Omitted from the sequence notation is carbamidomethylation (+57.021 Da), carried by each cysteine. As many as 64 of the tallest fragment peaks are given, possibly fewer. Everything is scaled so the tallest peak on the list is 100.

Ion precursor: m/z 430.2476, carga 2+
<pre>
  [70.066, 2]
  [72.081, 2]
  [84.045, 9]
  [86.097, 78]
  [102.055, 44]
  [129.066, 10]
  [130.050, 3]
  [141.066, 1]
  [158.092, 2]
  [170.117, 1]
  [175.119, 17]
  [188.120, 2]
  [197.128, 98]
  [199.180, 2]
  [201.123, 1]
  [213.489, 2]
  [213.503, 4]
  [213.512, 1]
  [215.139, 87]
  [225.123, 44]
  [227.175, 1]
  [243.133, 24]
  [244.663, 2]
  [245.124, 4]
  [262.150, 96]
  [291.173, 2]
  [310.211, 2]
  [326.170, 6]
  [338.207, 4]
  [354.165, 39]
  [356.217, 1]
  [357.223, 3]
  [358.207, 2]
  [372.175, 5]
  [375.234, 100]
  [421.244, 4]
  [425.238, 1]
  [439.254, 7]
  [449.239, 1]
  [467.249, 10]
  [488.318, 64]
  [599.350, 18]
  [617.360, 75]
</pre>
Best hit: EIELLSR, probability 99%
Modifications: none
Elemental formula: C37H66N10O13
Calculated mass: 858.4811 Da
Matched intensity: 83%
Species: Cryptococcus neoformans
Observed mass: 858.481 Da
Identified fragments: immonium E-H2O 84.045 | immonium L/I 86.097 | a1 102.055 | y1-NH3 158.092 | y1 175.119 | LL-CO internal 199.180 | LS internal 201.123 | a2 215.139 | b2-H2O 225.123 | LL internal 227.175 | b2 243.133 | y4^2+ 244.663 | y2-NH3 245.124 | y2 262.150 | IEL-H2O internal 338.207 | b3-H2O 354.165 | IEL internal 356.217 | y3-H2O 357.223 | y3-NH3 358.207 | b3 372.175 | y3 375.234 | precursor-H2O^2+ 421.244 | b4-H2O 467.249 | y4 488.318 | y5-H2O 599.350 | y5 617.360

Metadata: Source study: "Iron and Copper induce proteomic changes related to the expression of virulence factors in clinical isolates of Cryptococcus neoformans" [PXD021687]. The specimen is from Cryptococcus neoformans VNI. Sample details: strain: clinical isolate 2807 (VNI); material: cytoplasmic protein extract of yeast cells; medium: minimal medium. Digestion of the proteins employed trypsin. The mass spectrometer was Q Exactive HF.